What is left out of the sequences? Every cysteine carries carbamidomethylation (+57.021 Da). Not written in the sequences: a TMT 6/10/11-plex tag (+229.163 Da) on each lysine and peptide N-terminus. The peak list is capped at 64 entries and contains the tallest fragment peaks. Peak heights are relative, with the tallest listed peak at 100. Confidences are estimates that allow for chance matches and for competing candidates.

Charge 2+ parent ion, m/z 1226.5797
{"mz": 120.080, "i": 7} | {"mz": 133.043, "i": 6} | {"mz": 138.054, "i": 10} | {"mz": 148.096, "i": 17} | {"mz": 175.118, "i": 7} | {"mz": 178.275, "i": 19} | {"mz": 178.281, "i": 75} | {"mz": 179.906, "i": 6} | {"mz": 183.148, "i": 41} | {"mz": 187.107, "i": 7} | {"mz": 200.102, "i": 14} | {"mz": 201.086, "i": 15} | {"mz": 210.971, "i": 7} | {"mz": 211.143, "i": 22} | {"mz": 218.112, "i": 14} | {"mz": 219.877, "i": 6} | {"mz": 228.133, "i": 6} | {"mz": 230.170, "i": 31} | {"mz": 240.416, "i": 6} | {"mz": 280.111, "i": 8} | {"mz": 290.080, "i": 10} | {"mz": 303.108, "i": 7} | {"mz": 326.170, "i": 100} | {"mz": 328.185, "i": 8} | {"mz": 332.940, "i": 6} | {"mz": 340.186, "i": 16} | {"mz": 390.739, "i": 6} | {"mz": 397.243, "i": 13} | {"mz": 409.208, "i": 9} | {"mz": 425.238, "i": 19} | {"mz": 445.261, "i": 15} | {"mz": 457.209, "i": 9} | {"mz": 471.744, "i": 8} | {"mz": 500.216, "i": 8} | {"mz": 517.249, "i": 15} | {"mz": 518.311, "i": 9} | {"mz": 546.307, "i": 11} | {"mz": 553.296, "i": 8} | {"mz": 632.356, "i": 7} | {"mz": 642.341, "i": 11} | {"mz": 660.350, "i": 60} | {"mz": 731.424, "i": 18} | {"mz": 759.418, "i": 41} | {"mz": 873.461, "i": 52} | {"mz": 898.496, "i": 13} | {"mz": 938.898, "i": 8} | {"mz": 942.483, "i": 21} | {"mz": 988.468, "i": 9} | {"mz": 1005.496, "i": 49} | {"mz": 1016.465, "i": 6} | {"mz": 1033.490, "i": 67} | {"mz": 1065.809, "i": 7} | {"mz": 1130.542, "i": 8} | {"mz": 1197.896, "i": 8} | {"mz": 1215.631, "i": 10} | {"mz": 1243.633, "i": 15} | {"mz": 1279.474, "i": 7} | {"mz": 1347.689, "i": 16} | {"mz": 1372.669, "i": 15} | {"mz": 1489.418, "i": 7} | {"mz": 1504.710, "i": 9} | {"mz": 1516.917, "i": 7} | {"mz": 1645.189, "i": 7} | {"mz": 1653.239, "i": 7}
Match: TNTNVNCPIECFMPLDVQA
Reliability: near certain, 99%
PTMs: only the fixed ones; Theoretical neutral mass: 2451.1435 Da; Precursor mass error: +0.5 ppm; Bond coverage: 11 of 18; Measured neutral mass: 2451.145 Da; Specificity: one end was not made by the enzyme
What each peak is:
mz,ion
218.112,y2
642.341,y6
445.261,b2
546.307,b3
660.350,b4
759.418,b5
873.461,b6
1033.490,b7
1130.542,b8
1243.633,b9
1372.669,b10
200.102,y2-H2O
201.086,y2-NH3
1016.465,b7-NH3
518.311,a3
632.356,a4
731.424,a5
1005.496,a7
1215.631,a9
326.170,internal PLD
328.185,internal LDV
340.186,internal PIE
425.238,internal PLDV
457.209,internal MPLD
500.216,internal CPIE
553.296,internal PLDVQ
120.080,imm. F
133.043,imm. C(cam)
230.170,tag ion

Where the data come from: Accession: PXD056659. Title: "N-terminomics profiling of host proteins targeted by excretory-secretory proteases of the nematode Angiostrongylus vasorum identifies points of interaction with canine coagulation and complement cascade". Species listed for the study: Canis lupus familiaris and Angiostrongylus vasorum. Sample conditions: material: plasma (citrate); health: healthy; tmt channels: Angiostrongylus vasorum ESP-treated and PBS control, 5 dogs each; extract: post-polymer N-terminal peptides (TAILS). The peptides result from digestion with trypsin. The spectra come from Orbitrap Fusion Lumos, and fragmentation was by HCD.